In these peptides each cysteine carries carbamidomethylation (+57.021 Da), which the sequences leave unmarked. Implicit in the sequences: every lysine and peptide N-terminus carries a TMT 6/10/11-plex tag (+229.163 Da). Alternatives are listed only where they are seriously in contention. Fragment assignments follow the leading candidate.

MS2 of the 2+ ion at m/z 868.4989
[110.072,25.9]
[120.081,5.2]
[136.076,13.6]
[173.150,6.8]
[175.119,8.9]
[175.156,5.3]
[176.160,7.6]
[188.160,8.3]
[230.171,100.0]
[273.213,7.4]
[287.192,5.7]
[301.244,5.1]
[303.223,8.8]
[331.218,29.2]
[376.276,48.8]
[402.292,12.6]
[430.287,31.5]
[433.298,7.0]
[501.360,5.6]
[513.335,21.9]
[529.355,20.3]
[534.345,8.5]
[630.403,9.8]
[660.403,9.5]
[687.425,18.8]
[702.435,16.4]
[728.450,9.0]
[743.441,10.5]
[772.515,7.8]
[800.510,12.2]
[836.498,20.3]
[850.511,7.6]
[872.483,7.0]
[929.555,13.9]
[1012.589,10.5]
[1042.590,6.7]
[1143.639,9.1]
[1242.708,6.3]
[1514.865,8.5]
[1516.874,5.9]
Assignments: y_1 (376.276); y_2 (513.335); y_3 (660.403); b_1 (331.218); b_2 (430.287); b_3 (529.355); b_4 (630.403); b_5 (687.425); b_6 (800.510); b_7 (929.555); y_4-64 (743.441); y_5-64 (872.483); y_7-64 (1042.590); y_8-64 (1143.639); y_9-64 (1242.708); b_8-64 (1012.589); a_1 (303.223); a_2 (402.292); a_3 (501.360); a_6 (772.515); parent-64^2+ (836.498); immonium H (110.072); immonium F (120.081); tag ion (230.171)
Call: TVVTGIEM[Oxidation]FHK
Estimated probability: 99%
PTMs: oxidation on M8
Formula: C73[13C]8H132N16[15N]2O21S
Share of listed intensity explained: 77%
Taxon: Mus musculus

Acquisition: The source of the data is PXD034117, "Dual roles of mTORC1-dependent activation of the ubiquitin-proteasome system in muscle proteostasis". Origin (species): Mus musculus. Recorded for this sample: material: skeletal muscle. Protein cleavage by trypsin. Instrument = Q Exactive HF.